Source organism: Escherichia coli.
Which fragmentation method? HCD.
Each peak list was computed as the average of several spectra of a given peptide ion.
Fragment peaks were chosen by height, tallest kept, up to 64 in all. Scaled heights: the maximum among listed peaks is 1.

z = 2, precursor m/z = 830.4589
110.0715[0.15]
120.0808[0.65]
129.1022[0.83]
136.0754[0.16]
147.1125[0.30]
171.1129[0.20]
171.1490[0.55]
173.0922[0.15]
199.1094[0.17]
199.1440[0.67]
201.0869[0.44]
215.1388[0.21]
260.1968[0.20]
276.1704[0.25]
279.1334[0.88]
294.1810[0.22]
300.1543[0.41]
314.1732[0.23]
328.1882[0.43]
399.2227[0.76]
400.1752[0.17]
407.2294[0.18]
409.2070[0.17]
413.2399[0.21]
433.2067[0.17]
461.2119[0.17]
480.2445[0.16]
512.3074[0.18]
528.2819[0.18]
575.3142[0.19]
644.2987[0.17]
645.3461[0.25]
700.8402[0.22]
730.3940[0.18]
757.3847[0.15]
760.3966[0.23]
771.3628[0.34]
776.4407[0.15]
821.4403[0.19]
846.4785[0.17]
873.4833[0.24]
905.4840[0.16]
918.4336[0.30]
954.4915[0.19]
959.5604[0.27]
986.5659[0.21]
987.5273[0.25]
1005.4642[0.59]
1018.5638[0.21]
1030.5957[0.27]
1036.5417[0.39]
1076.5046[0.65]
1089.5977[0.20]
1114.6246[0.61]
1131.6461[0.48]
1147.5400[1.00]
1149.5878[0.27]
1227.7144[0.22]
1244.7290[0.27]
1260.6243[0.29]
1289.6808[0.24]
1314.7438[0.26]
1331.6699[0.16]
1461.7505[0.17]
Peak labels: y1 +K at 147.1125 | y6 at 760.3966 | y7 +I at 873.4833 | y8 +L at 986.5659 | y10 +GA at 1114.6246 | y11 +L at 1227.7144 | y12 +S at 1314.7438 | b2 +TP at 199.1094 | b4 +FS at 433.2067 | y1-H2O at 129.1022 | b5-H2O at 528.2819 | a2 at 171.1129 | imm. H at 110.0715 | imm. F at 120.0808 | imm. Y at 136.0754
Possible peptides:
#1 TPFSLGALIALYEHK	confident, 99%
Modified residues: none; Formula: C79H122N18O21; Monoisotopic mass: 1658.9032 Da; Matched intensity: 23%; Backbone bonds with an ion: 8 of 14; Order taken from the database: T1-P2, G6-A7, A10-H14